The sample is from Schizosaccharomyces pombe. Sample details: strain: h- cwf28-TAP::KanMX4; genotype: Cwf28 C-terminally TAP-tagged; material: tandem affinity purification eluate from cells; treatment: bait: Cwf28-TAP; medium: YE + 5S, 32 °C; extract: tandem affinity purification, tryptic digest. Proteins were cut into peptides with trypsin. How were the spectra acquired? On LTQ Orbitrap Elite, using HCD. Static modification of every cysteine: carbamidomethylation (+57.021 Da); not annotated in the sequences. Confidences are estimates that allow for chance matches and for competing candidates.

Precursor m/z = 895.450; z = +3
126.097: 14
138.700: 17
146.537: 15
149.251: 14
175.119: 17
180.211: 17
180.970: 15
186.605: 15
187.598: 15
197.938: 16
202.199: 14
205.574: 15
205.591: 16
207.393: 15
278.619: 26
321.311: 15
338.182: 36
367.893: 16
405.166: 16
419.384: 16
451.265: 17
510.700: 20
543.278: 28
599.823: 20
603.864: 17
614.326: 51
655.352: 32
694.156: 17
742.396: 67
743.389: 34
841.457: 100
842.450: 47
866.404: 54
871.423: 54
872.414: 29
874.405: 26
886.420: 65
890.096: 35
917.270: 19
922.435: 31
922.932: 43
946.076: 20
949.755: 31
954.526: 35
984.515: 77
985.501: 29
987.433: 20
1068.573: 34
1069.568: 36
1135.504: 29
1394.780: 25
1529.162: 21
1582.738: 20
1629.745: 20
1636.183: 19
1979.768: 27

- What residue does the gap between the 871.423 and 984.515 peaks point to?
  Subtraction gives 113.092, which matches the residue mass of leucine or isoleucine (L/I) (113.084).

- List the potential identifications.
  HGIAYISEITSSNDQNIVQYLYR, 0.99

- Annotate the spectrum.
  841.457 y6, 984.515 b9, 742.396 b7, 871.423 b8, 614.326 y4, 922.932 b17 2+ iso1, 338.182 y2, 1069.568 y8 iso1, 954.526 y7, 1068.573 y8, 655.352 b6, 922.435 b17 2+, 543.278 b10 2+, 1582.738 y13-NH3, 451.265 y3, 175.119 y1

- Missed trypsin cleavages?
  It has none.